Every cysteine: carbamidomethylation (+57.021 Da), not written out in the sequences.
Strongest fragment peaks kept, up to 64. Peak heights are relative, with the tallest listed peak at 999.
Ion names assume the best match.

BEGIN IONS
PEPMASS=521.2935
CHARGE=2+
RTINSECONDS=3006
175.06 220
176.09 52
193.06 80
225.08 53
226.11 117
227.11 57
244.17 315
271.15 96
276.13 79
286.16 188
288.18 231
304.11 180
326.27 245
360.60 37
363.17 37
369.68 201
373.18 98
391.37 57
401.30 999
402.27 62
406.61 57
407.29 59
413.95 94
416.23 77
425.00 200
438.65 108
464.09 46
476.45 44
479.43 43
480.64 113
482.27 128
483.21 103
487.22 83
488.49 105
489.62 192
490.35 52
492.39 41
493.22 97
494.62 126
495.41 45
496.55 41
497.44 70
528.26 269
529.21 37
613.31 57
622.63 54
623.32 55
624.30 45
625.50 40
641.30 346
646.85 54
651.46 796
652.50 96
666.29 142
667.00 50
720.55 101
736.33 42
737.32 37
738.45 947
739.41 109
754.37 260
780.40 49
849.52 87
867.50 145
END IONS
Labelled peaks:
- 175.06: y1
- 176.09: b1
- 271.15: y2-NH3
- 276.13: a2
- 286.16: b2-H2O
- 288.18: y2
- 304.11: b2
- 326.27: y5²⁺
- 363.17: a3
- 369.68: y6²⁺
- 373.18: b3-H2O
- 401.30: y3
- 402.27: y3 iso1
- 528.26: b4
- 529.21: b4 iso1
- 613.31: a5
- 623.32: b5-H2O
- 641.30: b5
- 651.46: y5
- 652.50: y5 iso1
- 736.33: b6-H2O
- 738.45: y6
- 739.41: y6 iso1
- 754.37: b6
- 849.52: y7-NH3 or b7-H2O
- 867.50: b7
Best hit: [Formyl]-FQSHIIIR
How sure: fairly confident, 90%
Molecular formula: C48H76N14O12
Theoretical neutral mass: 1040.5767 Da
Precursor mass error: -4.1 ppm
Bond coverage: 7 of 7
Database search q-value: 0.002

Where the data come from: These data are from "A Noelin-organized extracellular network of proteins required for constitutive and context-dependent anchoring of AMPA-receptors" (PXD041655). Species in the dataset: Mus musculus and Rattus norvegicus. Sample conditions: method: Orbitrap Elite, nanoLC-MS/MS, CID top-10, positive; genotype: wild type; treatment: affinity purification with anti-His-tag antibody. enzyme=trypsin. Fragmentation = CID. Fragments were measured at unit resolution, so match them within 0.5 m/z.